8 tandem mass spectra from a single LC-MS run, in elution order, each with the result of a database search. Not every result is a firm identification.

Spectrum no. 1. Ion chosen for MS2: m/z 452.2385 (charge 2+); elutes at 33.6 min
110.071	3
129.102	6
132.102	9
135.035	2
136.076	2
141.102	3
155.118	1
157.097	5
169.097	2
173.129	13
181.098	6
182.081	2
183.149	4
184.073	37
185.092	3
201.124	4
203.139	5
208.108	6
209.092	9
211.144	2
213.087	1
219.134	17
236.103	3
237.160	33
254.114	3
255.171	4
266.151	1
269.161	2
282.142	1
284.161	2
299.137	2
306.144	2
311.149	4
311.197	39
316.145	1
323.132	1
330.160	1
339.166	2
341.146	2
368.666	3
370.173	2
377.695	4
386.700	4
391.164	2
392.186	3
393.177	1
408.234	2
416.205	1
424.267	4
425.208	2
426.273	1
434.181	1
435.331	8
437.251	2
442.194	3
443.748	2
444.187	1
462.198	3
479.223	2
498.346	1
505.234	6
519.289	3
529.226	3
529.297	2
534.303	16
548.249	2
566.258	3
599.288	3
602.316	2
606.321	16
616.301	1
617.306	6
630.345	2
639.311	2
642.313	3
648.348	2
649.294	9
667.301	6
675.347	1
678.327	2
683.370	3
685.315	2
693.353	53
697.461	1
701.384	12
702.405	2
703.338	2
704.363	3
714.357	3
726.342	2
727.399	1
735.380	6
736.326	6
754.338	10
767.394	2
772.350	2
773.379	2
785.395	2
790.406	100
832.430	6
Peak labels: 132.102 [y_1] | 269.161 [y_2] | 437.251 [y_4] | 534.303 [y_5] | 648.348 [y_6] | 735.380 [y_7] | 832.430 [y_8] | 169.097 [b_2] | 370.173 [b_4] | 617.306 [b_7-H2O] | 141.102 [a_2] | 110.071 [immonium H]
Candidate sequences: {"APSNPPAHL": "good"}
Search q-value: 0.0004
Taxon: Homo sapiens

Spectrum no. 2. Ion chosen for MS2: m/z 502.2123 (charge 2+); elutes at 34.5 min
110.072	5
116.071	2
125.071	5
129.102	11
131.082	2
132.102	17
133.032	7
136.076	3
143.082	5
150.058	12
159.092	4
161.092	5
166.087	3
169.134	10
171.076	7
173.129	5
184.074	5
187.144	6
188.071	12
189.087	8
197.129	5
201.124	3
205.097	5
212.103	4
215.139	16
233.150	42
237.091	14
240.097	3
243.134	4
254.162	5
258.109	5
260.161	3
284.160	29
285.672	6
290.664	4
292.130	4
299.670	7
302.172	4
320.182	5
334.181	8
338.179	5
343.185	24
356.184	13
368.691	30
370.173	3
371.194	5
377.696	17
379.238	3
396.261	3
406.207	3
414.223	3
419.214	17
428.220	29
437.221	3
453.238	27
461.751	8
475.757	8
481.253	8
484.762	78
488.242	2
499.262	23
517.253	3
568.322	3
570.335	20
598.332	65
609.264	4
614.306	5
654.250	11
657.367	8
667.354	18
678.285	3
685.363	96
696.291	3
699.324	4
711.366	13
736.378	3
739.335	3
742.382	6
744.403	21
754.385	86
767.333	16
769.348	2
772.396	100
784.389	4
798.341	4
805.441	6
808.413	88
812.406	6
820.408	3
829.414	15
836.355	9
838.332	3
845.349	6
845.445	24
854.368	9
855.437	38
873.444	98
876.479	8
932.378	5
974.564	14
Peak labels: 150.058 [y_1] | 237.091 [y_2] | 845.349 [y_7] | 932.378 [y_8] | 654.250 [b_6] | 767.333 [b_7] | 854.368 [b_8] | 836.355 [b_8-H2O] | 131.082 [a_2] | 739.335 [a_7] | 110.072 [immonium H]
Candidate sequences: {"ASNEHDLSM": "good"}
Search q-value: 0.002
Taxon: Homo sapiens

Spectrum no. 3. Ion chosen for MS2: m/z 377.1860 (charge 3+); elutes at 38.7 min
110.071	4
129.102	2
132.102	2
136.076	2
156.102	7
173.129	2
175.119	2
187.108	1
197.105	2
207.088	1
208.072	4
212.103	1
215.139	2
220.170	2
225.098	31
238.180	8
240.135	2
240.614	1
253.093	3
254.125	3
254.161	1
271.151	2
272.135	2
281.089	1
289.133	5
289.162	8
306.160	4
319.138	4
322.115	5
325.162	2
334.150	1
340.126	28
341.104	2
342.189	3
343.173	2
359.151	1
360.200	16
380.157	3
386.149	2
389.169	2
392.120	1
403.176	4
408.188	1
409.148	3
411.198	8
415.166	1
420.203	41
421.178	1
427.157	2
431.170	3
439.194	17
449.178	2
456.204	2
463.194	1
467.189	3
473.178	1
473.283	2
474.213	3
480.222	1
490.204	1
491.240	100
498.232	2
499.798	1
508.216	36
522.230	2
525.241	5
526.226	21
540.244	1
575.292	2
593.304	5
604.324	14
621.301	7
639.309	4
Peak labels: 306.160 [y_2] | 420.203 [y_3] | 491.240 [y_4] | 604.324 [y_5] | 225.098 [b_2] | 340.126 [b_3] | 439.194 [b_4] | 526.226 [b_5] | 639.309 [b_6] | 289.133 [y_2-NH3] | 403.176 [y_3-NH3] | 474.213 [y_4-NH3] | 207.088 [b_2-H2O] | 322.115 [b_3-H2O] | 508.216 [b_5-H2O] | 621.301 [b_6-H2O] | 197.105 [a_2] | 411.198 [a_4] | 498.232 [a_5] | 187.108 [int(VS)] | 253.093 [int(HD)] | 271.151 [int(NR)] | 342.189 [int(ANR)] | 110.071 [immonium H]
Candidate sequences: {"SHDVSLANRM": "firm"}
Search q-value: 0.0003
Taxon: Homo sapiens

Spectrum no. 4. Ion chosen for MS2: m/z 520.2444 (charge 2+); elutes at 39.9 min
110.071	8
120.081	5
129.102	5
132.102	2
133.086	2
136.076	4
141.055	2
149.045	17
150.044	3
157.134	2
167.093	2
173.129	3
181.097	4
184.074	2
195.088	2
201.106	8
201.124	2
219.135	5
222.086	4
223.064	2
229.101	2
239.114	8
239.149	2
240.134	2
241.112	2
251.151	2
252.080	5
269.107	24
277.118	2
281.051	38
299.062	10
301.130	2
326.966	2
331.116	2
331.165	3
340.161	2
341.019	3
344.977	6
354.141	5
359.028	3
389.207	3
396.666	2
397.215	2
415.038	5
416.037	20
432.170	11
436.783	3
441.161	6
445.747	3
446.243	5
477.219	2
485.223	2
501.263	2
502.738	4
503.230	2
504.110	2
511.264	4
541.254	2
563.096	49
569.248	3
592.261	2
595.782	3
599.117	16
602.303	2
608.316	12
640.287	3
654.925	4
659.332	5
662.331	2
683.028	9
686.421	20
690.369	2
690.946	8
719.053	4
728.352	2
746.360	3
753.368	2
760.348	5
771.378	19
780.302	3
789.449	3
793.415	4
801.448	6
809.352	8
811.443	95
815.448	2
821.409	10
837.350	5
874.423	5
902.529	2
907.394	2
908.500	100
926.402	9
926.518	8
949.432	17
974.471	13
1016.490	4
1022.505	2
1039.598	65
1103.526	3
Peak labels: 132.102 [y_1] | 397.215 [y_4] | 511.264 [y_5] | 608.316 [y_6] | 771.378 [y_7] | 269.107 [b_2] | 432.170 [b_3] | 837.350 [b_7] | 241.112 [a_2] | 809.352 [a_7] | 110.071 [immonium H] | 136.076 [immonium Y]
Candidate sequences: {"MHYPNGHAI": "good"}
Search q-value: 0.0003
Taxon: Homo sapiens

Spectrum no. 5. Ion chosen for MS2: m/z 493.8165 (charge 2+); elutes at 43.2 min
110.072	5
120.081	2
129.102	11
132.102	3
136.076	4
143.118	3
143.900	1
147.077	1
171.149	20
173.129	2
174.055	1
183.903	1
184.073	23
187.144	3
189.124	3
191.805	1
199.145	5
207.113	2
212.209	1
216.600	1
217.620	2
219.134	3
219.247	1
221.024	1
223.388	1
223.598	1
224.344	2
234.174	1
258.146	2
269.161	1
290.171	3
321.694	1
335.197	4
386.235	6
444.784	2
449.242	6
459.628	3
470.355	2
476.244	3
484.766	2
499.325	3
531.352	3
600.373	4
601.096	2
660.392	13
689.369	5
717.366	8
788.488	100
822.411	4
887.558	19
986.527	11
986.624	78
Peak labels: 132.102 [y_1] | 189.124 [y_2] | 290.171 [y_3] | 531.352 [y_5] | 660.392 [y_6] | 788.488 [y_7] | 887.558 [y_8] | 199.145 [b_2] | 321.694 [y_6-H2O(2+)] | 386.235 [y_7-NH3(2+)] | 171.149 [a_2] | 986.624 [prec] | 258.146 [int(KE)] | 499.325 [int(KEKL)]
Candidate sequences: {"VVKEKLTGL": "firm"}
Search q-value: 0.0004
Taxon: Homo sapiens

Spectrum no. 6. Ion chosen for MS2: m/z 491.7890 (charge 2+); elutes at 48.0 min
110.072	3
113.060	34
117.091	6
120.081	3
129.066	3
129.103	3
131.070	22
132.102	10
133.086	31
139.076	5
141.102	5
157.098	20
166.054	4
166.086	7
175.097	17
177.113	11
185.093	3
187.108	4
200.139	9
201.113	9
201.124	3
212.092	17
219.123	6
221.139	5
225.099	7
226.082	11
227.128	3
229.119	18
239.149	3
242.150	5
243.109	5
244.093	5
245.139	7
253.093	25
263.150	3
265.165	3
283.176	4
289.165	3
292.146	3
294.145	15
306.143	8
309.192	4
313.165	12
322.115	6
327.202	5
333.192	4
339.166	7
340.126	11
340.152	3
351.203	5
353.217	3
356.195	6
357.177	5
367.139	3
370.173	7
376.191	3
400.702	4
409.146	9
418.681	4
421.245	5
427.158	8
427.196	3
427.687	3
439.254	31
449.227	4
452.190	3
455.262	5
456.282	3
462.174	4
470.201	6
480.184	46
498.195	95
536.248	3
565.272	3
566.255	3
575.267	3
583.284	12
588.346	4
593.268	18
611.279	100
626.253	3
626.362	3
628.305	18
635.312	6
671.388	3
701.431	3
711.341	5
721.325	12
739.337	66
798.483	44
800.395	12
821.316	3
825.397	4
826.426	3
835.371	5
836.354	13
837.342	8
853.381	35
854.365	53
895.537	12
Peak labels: 132.102 [y_1] | 588.346 [y_5] | 701.431 [y_6] | 798.483 [y_7] | 895.537 [y_8] | 185.093 [b_2] | 157.098 [a_2]
Candidate sequences: {"SPPLQTRAL": "fair", "SPPIRNVTV": "speculative"}
The fragments do not clearly separate these candidates.
Probably co-isolated: DHSSALQNI/2 at m/z 492.74, with 253.093 [b_2] | 340.126 [b_3] | 427.158 [b_4] | 498.195 [b_5] | 611.279 [b_6] | 739.337 [b_7] | 853.381 [b_8]

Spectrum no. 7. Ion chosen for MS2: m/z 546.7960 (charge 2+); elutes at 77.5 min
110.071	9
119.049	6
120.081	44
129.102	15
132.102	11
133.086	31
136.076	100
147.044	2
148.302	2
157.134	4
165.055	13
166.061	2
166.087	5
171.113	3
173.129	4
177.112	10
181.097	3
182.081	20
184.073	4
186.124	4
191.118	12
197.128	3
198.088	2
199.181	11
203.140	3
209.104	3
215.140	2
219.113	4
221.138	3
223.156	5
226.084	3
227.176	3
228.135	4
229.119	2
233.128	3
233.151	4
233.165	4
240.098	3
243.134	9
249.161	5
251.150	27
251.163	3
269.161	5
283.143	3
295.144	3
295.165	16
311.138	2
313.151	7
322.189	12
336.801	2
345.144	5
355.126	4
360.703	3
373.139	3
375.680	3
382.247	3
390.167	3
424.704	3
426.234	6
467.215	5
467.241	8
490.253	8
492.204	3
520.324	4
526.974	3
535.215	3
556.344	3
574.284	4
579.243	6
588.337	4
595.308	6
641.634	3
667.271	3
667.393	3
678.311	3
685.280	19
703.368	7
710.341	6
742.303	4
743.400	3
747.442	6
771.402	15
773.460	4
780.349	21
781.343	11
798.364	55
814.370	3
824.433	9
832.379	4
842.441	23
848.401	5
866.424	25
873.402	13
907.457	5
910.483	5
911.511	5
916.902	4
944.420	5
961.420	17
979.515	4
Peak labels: 132.102 [y_1] | 269.161 [y_2] | 382.247 [y_3] | 771.402 [y_6] | 842.441 [y_7] | 490.253 [y_8(2+)] | 251.150 [b_2] | 322.189 [b_3] | 824.433 [b_7] | 223.156 [a_2] | 390.167 [int(PYE)] | 110.071 [immonium H] | 136.076 [immonium Y]
Candidate sequences: {"LHAPYELHL": "firm"}
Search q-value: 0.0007
Taxon: Homo sapiens

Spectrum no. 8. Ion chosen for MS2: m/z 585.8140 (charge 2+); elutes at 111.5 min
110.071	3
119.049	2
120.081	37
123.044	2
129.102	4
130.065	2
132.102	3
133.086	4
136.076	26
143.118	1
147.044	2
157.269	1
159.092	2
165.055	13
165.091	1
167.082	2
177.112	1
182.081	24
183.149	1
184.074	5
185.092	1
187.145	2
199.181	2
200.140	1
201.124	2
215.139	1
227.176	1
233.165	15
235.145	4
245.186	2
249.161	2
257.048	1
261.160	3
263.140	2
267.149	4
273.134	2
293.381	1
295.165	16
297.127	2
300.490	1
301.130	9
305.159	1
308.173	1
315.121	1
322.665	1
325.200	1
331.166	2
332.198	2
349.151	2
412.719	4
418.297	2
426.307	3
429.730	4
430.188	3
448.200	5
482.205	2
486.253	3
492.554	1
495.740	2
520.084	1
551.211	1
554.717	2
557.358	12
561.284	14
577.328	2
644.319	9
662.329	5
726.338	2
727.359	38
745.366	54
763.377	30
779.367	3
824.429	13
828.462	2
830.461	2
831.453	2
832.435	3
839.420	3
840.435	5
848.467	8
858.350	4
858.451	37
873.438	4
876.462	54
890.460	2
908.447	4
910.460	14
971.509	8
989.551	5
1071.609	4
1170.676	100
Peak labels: 182.081 [y_1] | 295.165 [y_2] | 301.130 [b_2] | 448.200 [b_3] | 561.284 [b_4] | 662.329 [b_5] | 763.377 [b_6] | 876.462 [b_7] | 989.551 [b_8] | 430.188 [b_3-H2O] | 644.319 [b_5-H2O] | 322.665 [b_5-H2O(2+)] | 745.366 [b_6-H2O] | 858.451 [b_7-H2O] | 429.730 [b_7-H2O(2+)] | 273.134 [a_2] | 848.467 [a_7] | 187.145 [int(IT-CO)] | 199.181 [int(LL-CO)] | 215.139 [int(IT)] | 227.176 [int(LL)] | 233.165 [int(FI-CO)] | 261.160 [int(FI)] | 110.071 [immonium H] | 120.081 [immonium F] | 136.076 [immonium Y]
Candidate sequences: {"HYFITTLLY": "firm"}
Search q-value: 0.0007
Taxon: Homo sapiens

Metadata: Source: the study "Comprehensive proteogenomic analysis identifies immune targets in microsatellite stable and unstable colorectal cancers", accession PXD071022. The analysed material came from Homo sapiens. No protease was used to prepare these peptides. Spectrometer: Orbitrap Ascend.